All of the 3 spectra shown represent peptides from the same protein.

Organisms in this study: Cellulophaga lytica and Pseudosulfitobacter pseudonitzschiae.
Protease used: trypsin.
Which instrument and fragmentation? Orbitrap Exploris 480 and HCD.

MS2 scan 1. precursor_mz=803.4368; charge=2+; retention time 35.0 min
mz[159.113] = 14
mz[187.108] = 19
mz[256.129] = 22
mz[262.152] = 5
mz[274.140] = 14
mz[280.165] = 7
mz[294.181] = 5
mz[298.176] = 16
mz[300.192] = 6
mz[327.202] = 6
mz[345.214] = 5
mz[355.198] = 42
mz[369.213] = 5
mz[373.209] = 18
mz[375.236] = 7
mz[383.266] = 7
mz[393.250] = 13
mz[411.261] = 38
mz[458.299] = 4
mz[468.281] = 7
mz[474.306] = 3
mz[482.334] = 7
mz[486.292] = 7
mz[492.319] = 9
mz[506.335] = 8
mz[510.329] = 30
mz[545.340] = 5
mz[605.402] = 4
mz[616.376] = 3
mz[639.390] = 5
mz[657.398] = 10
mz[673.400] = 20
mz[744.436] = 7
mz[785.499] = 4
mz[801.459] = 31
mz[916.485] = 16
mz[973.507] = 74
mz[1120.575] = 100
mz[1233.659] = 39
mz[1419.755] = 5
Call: SVSVIFGDGAGAAVLSR, 99%
Peak assignments: {"a2": 159.11, "b2": 187.11, "b3-H2O": 256.13, "y2": 262.15, "b3": 274.14, "internal-SVI": 300.19, "a4": 345.21, "b4-H2O": 355.20, "b4": 373.21, "y3": 375.24, "a5": 458.30, "b5-H2O": 468.28, "y4": 474.31, "b5": 486.29, "y5": 545.34, "y6": 616.38, "y7": 673.40, "y8": 744.44, "y9": 801.46, "y10": 916.49, "y11": 973.51, "y12": 1120.58, "y13": 1233.66, "y15": 1419.76}

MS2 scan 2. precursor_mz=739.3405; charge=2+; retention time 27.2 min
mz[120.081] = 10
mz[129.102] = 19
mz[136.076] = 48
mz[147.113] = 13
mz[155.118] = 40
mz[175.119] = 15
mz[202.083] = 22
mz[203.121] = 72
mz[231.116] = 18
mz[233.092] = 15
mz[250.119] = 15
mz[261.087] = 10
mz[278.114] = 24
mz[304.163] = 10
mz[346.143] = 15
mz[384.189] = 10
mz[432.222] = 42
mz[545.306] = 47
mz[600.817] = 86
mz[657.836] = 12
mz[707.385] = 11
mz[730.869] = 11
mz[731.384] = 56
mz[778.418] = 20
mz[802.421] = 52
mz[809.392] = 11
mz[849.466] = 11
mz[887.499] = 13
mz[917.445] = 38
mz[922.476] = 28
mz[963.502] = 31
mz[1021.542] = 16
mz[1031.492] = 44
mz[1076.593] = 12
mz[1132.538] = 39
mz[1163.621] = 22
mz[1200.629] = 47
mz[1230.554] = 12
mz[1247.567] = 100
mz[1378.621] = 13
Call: VMDTNDAWIQER, 99%
Peak assignments: {"y1": 175.12, "a2": 203.12, "b2": 231.12, "y2": 304.16, "b3": 346.14, "y3": 432.22, "y4": 545.31, "y5": 731.38, "y6": 802.42, "y7": 917.45, "y8": 1031.49, "y9": 1132.54, "y10": 1247.57}

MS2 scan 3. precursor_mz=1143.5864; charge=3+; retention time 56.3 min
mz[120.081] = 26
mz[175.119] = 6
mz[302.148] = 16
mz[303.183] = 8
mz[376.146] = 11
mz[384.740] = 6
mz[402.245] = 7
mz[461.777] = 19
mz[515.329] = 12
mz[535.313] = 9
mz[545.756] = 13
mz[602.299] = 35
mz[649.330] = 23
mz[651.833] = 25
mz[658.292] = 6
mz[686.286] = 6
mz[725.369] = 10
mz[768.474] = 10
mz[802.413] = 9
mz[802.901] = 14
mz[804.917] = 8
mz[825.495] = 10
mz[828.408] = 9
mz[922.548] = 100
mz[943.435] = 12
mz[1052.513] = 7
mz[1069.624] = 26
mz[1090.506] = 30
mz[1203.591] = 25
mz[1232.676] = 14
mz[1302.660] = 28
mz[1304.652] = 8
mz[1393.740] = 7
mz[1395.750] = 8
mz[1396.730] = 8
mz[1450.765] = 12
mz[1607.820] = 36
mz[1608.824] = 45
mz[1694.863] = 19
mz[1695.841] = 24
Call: AGIDKDDIDFIVFATLSPDYYFPGPGVLVQR, 99%
Peak assignments: {"imm F": 120.08, "y1": 175.12, "internal-FPG": 302.15, "y7 2+": 384.74, "y3": 402.25, "y9 2+": 461.78, "y4": 515.33, "y10 2+": 535.31, "b10 2+": 545.76, "b11 2+": 602.30, "b12 2+": 651.83, "internal-PDYYF": 686.29, "b13 2+": 725.37, "y7": 768.47, "b15-H2O 2+": 802.41, "b15-NH3 2+": 802.90, "y8": 825.50, "b8": 828.41, "y9": 922.55, "b9": 943.44, "y10": 1069.62, "b10": 1090.51, "b11": 1203.59, "y11": 1232.68, "b12": 1302.66, "y12": 1395.75, "y14": 1607.82, "y14 13C": 1608.82, "y15": 1694.86}

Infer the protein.
Beta-ketoacyl-[acyl-carrier-protein] synthase III (fabH, F0R9Z7, Cellulophaga lytica).

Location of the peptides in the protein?
VMDTNDAWIQER (26-37), AGIDKDDIDFIVFATLSPDYYFPGPGVLVQR (69-99), SVSVIFGDGAGAAVLSR (157-173).

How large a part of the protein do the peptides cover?
They account for 60 of the protein's 336 residues (18%).